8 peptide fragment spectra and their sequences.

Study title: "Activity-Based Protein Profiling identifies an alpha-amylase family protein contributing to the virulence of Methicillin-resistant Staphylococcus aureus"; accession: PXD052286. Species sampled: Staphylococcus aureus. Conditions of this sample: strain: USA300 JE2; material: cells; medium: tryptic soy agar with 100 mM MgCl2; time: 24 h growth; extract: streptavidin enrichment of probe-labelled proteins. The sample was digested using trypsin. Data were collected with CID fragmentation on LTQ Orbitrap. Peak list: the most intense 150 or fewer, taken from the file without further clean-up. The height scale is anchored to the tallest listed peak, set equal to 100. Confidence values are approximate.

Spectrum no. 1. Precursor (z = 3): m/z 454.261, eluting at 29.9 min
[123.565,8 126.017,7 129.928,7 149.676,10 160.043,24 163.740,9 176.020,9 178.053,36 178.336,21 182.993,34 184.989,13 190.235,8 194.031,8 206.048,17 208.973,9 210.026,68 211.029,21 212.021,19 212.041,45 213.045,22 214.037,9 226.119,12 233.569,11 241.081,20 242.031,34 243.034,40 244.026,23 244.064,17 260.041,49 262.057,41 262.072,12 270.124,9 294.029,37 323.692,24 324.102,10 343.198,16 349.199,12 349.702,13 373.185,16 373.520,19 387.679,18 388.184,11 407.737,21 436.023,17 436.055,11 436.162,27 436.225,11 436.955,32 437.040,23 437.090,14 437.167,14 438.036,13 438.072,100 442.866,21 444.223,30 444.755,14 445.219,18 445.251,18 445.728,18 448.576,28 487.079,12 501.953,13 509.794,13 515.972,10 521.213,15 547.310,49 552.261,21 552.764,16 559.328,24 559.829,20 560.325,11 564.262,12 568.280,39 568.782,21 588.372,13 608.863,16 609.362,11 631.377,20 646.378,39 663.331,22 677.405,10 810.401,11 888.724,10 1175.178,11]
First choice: GSVVGTTLVAETVK (high, 90%)
Mods: none; Share of listed intensity explained: 13%; Organism: Staphylococcus aureus; Precursor neutral mass: 1359.761 Da
Assigned peaks: 226.12 -> b3-H2O | 323.69 -> y6++ | 343.20 -> b4 | 509.79 -> y10++ | 547.31 -> y5 | 559.33 -> y11++ | 559.83 -> y11++ isotope | 608.86 -> y12++ | 609.36 -> y12++ isotope | 646.38 -> y6

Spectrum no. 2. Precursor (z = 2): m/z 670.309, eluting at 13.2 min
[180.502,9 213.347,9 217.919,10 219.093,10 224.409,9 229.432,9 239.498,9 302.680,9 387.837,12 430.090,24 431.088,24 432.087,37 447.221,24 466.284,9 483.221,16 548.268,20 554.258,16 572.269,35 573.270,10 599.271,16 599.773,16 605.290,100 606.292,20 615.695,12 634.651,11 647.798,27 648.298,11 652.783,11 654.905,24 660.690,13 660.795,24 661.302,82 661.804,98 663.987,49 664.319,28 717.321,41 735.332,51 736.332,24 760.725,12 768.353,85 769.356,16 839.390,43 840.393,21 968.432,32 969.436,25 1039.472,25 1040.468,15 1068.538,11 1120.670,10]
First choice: AASAAEAYGTDNAK (very high, 99%)
Mods: none; Share of listed intensity explained: 66%; Precursor neutral mass: 1338.603 Da
Assigned peaks: 447.22 -> y4 | 483.22 -> b6-H2O | 548.27 -> y5 | 554.26 -> b7-H2O | 572.27 -> b7 | 573.27 -> b7 isotope | 599.27 -> y12++ | 599.77 -> y12++ isotope | 605.29 -> y6 | 606.29 -> y6 isotope | 661.30 -> prec-H2O++ | 661.80 -> prec-NH3++ | 717.32 -> b8-H2O | 735.33 -> b8 | 736.33 -> b8 isotope | 768.35 -> y7 | 769.36 -> y7 isotope | 839.39 -> y8 | 840.39 -> y8 isotope | 968.43 -> y9 | 969.44 -> y9 isotope | 1039.47 -> y10 | 1040.47 -> y10 isotope

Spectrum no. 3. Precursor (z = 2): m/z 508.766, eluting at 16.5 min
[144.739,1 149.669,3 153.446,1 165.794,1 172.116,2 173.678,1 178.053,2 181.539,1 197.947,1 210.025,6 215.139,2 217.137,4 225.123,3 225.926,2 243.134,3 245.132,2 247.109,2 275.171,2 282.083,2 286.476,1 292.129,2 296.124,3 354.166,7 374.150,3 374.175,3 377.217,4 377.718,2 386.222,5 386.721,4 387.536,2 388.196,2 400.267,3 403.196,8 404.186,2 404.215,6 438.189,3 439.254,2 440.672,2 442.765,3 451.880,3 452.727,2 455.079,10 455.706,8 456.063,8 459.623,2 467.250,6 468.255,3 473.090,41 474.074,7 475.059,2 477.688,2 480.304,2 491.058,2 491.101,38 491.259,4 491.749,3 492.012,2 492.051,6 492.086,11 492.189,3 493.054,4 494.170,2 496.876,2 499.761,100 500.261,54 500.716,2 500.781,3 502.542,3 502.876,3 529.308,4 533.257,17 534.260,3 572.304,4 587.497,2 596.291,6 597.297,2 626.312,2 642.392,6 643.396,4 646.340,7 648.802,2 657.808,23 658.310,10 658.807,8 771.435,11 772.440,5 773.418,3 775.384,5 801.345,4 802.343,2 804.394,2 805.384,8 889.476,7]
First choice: QIELEEQK (very high, 99%)
Mods: none; Share of listed intensity explained: 37%; Precursor neutral mass: 1015.517 Da
Assigned peaks: 225.12 -> b2-NH3 | 275.17 -> y2 | 354.17 -> b3-NH3 | 388.20 -> y6++ | 404.22 -> y3 | 467.25 -> b4-NH3 | 468.26 -> b4-NH3 isotope | 499.76 -> prec-H2O++ | 500.26 -> prec-H2O++ isotope | 533.26 -> y4 | 534.26 -> y4 isotope | 596.29 -> b5-NH3 | 597.30 -> b5-NH3 isotope | 646.34 -> y5 | 775.38 -> y6

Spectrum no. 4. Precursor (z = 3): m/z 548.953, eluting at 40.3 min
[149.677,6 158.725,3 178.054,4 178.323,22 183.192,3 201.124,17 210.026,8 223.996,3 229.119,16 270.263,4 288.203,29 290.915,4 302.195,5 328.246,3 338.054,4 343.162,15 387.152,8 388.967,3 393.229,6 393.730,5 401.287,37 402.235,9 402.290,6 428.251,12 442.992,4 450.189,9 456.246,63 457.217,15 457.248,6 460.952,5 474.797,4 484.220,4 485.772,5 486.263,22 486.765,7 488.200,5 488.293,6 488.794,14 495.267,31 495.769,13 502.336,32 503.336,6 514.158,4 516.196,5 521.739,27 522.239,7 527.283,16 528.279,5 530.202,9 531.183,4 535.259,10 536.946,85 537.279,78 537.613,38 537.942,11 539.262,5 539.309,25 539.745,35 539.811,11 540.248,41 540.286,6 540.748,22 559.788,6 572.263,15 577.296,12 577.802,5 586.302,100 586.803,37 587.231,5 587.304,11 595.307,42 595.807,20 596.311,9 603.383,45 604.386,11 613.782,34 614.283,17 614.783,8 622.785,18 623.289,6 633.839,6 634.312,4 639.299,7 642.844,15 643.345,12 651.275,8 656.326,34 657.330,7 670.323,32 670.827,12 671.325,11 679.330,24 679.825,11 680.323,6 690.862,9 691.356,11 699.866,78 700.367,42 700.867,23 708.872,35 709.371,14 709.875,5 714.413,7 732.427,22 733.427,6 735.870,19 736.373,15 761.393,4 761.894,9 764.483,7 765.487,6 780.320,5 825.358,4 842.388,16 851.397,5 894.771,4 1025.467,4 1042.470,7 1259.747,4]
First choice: DLNIAEGEAETTLLR (very high, 99%)
Mods: none; Share of listed intensity explained: 52%; Organism: Staphylococcus aureus; Precursor neutral mass: 1643.837 Da
Assigned peaks: 201.12 -> a2 | 229.12 -> b2 | 288.20 -> y2 | 302.20 -> y5++ | 343.16 -> b3 | 387.15 -> internal-AEGE | 393.23 -> y7-H2O++ | 393.73 -> y7-H2O++ isotope | 401.29 -> y3 | 402.24 -> y7++ | 402.29 -> y3 isotope | 428.25 -> a4 | 456.25 -> b4 | 457.25 -> b4 isotope | 486.26 -> y9-H2O++ | 486.77 -> y9-H2O++ isotope | 495.27 -> y9++ | 495.77 -> y9++ isotope | 502.34 -> y4 | 503.34 -> y4 isotope | 527.28 -> b5 | 559.79 -> y10++ | 586.30 -> y11-H2O++ | 586.80 -> y11-H2O++ isotope | 587.30 -> y11-H2O++ 2nd isotope | 595.31 -> y11++ | 595.81 -> y11++ isotope | 596.31 -> y11++ 2nd isotope | 603.38 -> y5 | 604.39 -> y5 isotope | 639.30 -> b6-NH3 | 642.84 -> y12-H2O++ | 643.35 -> y12-H2O++ isotope | 656.33 -> b6 | 657.33 -> b6 isotope | 699.87 -> y13-H2O++ | 700.37 -> y13-H2O++ isotope | 700.87 -> y13-H2O++ 2nd isotope | 708.87 -> y13++ | 709.37 -> y13++ isotope | 709.88 -> y13++ 2nd isotope | 714.41 -> y6-H2O | 732.43 -> y6 | 733.43 -> y6 isotope | 825.36 -> b8-NH3 | 842.39 -> b8 | 1042.47 -> b10

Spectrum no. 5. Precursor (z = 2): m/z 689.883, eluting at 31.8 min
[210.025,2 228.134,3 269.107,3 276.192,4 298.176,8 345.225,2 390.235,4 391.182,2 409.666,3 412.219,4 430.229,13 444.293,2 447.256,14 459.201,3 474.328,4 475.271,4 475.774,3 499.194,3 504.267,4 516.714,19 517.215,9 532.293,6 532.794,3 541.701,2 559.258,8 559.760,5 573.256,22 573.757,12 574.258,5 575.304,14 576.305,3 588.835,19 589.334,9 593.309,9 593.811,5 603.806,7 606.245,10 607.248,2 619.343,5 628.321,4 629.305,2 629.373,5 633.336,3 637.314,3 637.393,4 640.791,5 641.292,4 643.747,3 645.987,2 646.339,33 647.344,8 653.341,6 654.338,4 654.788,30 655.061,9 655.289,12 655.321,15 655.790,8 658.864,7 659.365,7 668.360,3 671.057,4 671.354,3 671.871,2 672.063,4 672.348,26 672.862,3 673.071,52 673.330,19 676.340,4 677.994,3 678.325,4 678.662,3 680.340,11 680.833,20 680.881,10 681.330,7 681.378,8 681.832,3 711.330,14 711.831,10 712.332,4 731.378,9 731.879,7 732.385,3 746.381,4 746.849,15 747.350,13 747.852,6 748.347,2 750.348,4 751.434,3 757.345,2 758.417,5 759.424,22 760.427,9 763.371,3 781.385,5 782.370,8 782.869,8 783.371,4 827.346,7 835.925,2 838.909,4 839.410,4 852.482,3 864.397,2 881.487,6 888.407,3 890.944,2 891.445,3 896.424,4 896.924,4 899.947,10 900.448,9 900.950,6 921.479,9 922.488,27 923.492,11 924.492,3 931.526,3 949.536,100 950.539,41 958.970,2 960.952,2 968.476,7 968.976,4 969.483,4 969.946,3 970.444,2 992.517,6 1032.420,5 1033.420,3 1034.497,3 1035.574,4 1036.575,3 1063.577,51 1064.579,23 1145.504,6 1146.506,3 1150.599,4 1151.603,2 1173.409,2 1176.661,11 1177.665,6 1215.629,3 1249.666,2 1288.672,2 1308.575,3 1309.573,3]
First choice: TTINPTNYTLLK (very high, 99%)
Mods: none; Share of listed intensity explained: 28%; Precursor neutral mass: 1377.751 Da
Assigned peaks: 298.18 -> b3-H2O | 412.22 -> b4-H2O | 430.23 -> b4 | 474.33 -> y4 | 475.27 -> y8++ | 475.77 -> y8++ isotope | 532.29 -> y9++ | 532.79 -> y9++ isotope | 588.84 -> y10++ | 589.33 -> y10++ isotope | 637.39 -> y5 | 680.88 -> prec-H2O++ | 681.38 -> prec-H2O++ isotope | 751.43 -> y6 | 852.48 -> y7 | 888.41 -> b8-NH3 | 931.53 -> y8-H2O | 949.54 -> y8 | 950.54 -> y8 isotope | 1063.58 -> y9 | 1064.58 -> y9 isotope | 1176.66 -> y10 | 1177.67 -> y10 isotope | 1215.63 -> b11-NH3

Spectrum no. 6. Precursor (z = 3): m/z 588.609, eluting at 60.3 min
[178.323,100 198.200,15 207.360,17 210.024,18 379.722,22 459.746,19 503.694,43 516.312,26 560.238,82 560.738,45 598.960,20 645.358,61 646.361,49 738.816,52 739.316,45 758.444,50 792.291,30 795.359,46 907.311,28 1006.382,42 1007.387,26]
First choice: M(+15.99)DDEVWDVLEEVIR (high, 85%)
Mods: oxidation on M1; Share of listed intensity explained: 40%; Precursor neutral mass: 1762.805 Da
Assigned peaks: 379.72 -> y6++ | 516.31 -> y4 | 645.36 -> y5 | 646.36 -> y5 isotope | 758.44 -> y6 | 792.29 -> b6 | 907.31 -> b7 | 1006.38 -> b8 | 1007.39 -> b8 isotope

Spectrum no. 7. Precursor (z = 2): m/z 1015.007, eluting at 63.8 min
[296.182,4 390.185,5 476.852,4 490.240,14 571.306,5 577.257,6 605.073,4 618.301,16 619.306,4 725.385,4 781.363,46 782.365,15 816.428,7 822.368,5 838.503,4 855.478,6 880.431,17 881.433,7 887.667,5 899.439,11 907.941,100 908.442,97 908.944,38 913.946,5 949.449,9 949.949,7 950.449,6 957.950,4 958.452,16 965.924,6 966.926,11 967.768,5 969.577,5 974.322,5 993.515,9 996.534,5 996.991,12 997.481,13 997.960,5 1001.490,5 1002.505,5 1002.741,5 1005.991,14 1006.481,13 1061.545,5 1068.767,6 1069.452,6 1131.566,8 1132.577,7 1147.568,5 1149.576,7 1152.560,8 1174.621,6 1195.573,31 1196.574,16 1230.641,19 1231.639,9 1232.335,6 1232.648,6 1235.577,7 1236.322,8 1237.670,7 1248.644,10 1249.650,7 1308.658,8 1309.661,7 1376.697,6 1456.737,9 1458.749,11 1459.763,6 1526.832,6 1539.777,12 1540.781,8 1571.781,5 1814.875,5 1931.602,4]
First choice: TLPFDFLSDIVYQWER (very high, 99%)
Mods: none; Share of listed intensity explained: 62%; Organism: Staphylococcus aureus; Precursor neutral mass: 2027.999 Da
Assigned peaks: 490.24 -> y3 | 618.30 -> y4 | 619.31 -> y4 isotope | 781.36 -> y5 | 782.37 -> y5 isotope | 816.43 -> b7-H2O | 880.43 -> y6 | 881.43 -> y6 isotope | 907.94 -> y14++ | 908.44 -> y14++ isotope | 908.94 -> y14++ 2nd isotope | 993.52 -> y7 | 1131.57 -> b10-H2O | 1132.58 -> b10-H2O isotope | 1149.58 -> b10 | 1195.57 -> y9 | 1196.57 -> y9 isotope | 1230.64 -> b11-H2O | 1231.64 -> b11-H2O isotope | 1232.65 -> b11-H2O 2nd isotope | 1248.64 -> b11 | 1249.65 -> b11 isotope | 1308.66 -> y10 | 1309.66 -> y10 isotope | 1539.78 -> b13 | 1540.78 -> b13 isotope | 1814.88 -> y14

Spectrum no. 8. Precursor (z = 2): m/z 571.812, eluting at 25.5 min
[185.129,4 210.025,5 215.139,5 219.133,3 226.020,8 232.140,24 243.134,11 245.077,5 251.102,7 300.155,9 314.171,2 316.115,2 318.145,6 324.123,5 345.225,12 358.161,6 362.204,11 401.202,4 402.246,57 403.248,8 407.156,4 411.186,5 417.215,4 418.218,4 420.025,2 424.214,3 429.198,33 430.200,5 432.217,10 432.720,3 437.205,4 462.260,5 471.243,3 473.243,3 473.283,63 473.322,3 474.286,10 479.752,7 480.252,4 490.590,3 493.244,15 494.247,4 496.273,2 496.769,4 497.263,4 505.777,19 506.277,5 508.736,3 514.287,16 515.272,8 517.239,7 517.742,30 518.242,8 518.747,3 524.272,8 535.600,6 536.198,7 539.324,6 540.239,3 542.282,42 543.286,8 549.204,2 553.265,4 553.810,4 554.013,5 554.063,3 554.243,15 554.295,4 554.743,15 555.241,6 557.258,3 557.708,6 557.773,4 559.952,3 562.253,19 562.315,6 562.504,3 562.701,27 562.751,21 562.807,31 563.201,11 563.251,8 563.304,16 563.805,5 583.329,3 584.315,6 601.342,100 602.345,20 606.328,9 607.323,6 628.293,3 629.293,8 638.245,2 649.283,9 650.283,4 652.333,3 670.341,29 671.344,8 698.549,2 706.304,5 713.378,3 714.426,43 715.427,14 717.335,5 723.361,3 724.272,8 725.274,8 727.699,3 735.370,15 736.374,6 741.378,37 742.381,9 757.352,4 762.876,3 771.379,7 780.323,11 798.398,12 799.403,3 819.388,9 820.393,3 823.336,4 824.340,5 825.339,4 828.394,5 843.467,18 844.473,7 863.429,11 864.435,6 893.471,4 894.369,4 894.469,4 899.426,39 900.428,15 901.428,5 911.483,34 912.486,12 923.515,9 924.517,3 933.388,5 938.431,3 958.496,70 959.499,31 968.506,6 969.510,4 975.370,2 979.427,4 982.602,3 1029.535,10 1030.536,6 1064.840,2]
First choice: LAGGVEVDLGGR (high, 85%)
Mods: none; Share of listed intensity explained: 25%; Organism: Staphylococcus aureus; Precursor neutral mass: 1141.609 Da
Assigned peaks: 185.13 -> b2 | 232.14 -> y2 | 402.25 -> y4 | 403.25 -> y4 isotope | 471.24 -> y10-NH3++ | 479.75 -> y10++ | 480.25 -> y10++ isotope | 515.27 -> y11++ | 562.81 -> prec-H2O++ | 563.30 -> prec-H2O++ isotope | 563.81 -> prec-H2O++ 2nd isotope | 713.38 -> a8 | 723.36 -> b8-H2O | 741.38 -> b8 | 742.38 -> b8 isotope | 893.47 -> b10-H2O | 911.48 -> b10 | 912.49 -> b10 isotope | 958.50 -> y10 | 959.50 -> y10 isotope | 968.51 -> b11 | 969.51 -> b11 isotope | 1029.54 -> y11 | 1030.54 -> y11 isotope